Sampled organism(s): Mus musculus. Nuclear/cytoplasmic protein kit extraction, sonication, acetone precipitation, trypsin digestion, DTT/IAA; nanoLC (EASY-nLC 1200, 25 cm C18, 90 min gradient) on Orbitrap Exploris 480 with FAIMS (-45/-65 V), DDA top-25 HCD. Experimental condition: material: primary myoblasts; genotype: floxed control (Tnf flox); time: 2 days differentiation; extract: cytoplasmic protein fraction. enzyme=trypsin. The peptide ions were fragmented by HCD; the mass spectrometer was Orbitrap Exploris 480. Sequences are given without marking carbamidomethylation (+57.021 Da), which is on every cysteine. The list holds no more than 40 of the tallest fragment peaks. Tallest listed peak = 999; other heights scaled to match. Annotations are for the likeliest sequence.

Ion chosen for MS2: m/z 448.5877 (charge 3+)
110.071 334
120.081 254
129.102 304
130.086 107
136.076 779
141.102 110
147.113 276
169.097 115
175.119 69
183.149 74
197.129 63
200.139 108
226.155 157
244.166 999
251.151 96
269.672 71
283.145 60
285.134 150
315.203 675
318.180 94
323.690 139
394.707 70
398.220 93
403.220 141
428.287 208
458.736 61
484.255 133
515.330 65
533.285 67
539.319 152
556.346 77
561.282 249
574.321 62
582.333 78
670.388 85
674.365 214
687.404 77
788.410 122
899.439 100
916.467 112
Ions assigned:
m/z 147.113: y(1) +K
m/z 244.166: y(2) +P
m/z 315.203: y(3) +A
m/z 428.287: y(4) +I
m/z 556.346: y(5) +Q
m/z 670.388: y(6) +N
m/z 561.282: b(4)
m/z 674.365: b(5) +L
m/z 788.410: b(6) +N
m/z 394.707: b(6)^2
m/z 916.467: b(7) +Q
m/z 458.736: b(7)^2
m/z 129.102: y(1)-H2O
m/z 130.086: y(1)-NH3
m/z 226.155: y(2)-H2O
m/z 539.319: y(5)-NH3
m/z 582.333: y(10)-NH3^2
m/z 899.439: b(7)-NH3
m/z 283.145: a(2)
m/z 533.285: a(4)
m/z 141.102: internal AP-CO
m/z 169.097: internal AP
m/z 251.151: internal HL
m/z 285.134: internal FH
m/z 398.220: internal FHL
m/z 110.071: immonium H
m/z 120.081: immonium F
m/z 136.076: immonium Y
ID: YFHLLNQIAPK
Certainty: 0.99
Monoisotopic mass: 1342.7398 Da | Error: +1.1 ppm | Bond coverage: 7 of 10 | Neutral mass: 1342.741 Da | Order taken from the database: Y1-L4